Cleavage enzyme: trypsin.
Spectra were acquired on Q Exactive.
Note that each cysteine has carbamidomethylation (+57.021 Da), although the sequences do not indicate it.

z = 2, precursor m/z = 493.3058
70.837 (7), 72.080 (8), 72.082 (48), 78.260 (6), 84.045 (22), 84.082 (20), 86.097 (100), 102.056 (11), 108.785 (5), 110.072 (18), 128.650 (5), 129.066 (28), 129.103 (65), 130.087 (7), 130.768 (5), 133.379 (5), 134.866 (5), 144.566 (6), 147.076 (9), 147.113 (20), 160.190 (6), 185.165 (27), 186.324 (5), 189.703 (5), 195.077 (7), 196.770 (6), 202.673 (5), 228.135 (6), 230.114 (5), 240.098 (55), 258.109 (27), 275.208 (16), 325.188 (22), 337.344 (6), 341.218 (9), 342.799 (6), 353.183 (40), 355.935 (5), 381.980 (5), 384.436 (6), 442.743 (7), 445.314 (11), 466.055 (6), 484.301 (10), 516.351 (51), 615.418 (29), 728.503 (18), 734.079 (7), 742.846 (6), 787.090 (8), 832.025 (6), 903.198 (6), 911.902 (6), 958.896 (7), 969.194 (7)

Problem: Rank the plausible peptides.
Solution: EQLVAGLKK (near certain)

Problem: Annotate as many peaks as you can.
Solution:
immonium L/I	86.097
y1-H2O	129.103
b2-H2O	240.098
y5	516.351
immonium V	72.082
b3-H2O	353.183
y6	615.418
internal-AG	129.066
b2	258.109
immonium E-H2O	84.045
y1	147.113
immonium K-NH3	84.082
y7	728.503
y2	275.208
a1	102.056
y4	445.314
parent-H2O++	484.301
internal-QLV	341.218
y1-NH3	130.087
internal-VAG	228.135
a2	230.114

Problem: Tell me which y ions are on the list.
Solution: y1, y2, y4, y5, y6 and y7.

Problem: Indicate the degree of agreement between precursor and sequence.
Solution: Referenced to the computed m/z of 493.3057, the error is +0.3 ppm.

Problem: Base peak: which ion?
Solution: You are looking at immonium L/I at m/z 86.097, which corresponds to the immonium ion of leucine or isoleucine.